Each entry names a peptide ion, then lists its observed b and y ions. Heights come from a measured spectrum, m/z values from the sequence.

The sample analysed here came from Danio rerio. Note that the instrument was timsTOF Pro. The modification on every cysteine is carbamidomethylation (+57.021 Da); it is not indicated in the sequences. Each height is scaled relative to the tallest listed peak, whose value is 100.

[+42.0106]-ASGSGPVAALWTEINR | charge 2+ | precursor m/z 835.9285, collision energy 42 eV
402.162/100.0 (b5)
598.283/75.0 (b7)
402.246/68.8 (y3)
289.162/62.5 (y2)
1172.642/54.4 (y10)
740.357/53.6 (b9)
632.336/51.8 (y5)
201.087/50.9 (b2)
499.215/48.2 (b6)
818.416/46.4 (y6)
345.140/45.5 (b4)
531.289/43.8 (y4)
258.108/42.8 (b3)
669.320/42.0 (b8)
931.500/39.3 (y7)
853.441/38.4 (b10)
1039.521/36.6 (b11)
1326.716/35.7 (y12)
1073.574/31.2 (y9)
1269.695/19.6 (y11)
1002.537/17.9 (y8)

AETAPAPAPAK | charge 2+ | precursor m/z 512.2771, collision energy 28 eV
483.293/100.0 (y5)
302.135/99.1 (b3)
218.150/66.1 (y2)
722.420/56.9 (y8)
386.240/46.8 (y4)
201.087/45.9 (b2)
373.172/43.1 (b4)
638.314/38.5 (b7)
823.467/33.0 (y9)
541.262/26.6 (b6)
709.352/21.1 (b8)
315.203/20.2 (y3)
470.225/11.0 (b5)
554.330/11.0 (y6)
877.441/9.2 (b10)
651.382/8.3 (y7)

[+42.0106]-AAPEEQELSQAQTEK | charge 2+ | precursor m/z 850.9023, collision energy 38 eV
576.299/100.0 (y5)
377.203/78.7 (y3)
904.473/64.0 (y8)
505.262/60.0 (y4)
411.187/57.3 (b4)
540.230/56.0 (b5)
282.145/53.3 (b3)
704.357/46.7 (y6)
797.331/46.7 (b7)
1196.543/44.0 (b11)
1161.575/33.3 (y10)
668.289/32.0 (b6)
791.389/30.7 (y7)
910.415/16.0 (b8)
1033.516/14.7 (y9)
1290.617/12.0 (y11)

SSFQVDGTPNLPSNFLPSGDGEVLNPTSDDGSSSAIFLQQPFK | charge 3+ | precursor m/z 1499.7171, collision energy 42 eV
519.293/100.0 (y4)
391.234/98.1 (y3)
549.267/98.1 (b5)
1126.066/92.4 (y21++)
1397.164/86.8 (y27++)
907.504/66.0 (y7)
962.968/60.4 (y18++)
760.435/58.5 (y6)
822.363/58.5 (b8)
1146.543/54.7 (b11)
450.198/39.6 (b4)
664.294/37.7 (b6)
1019.989/37.7 (y19++)
647.351/18.9 (y5)
721.315/18.9 (b7)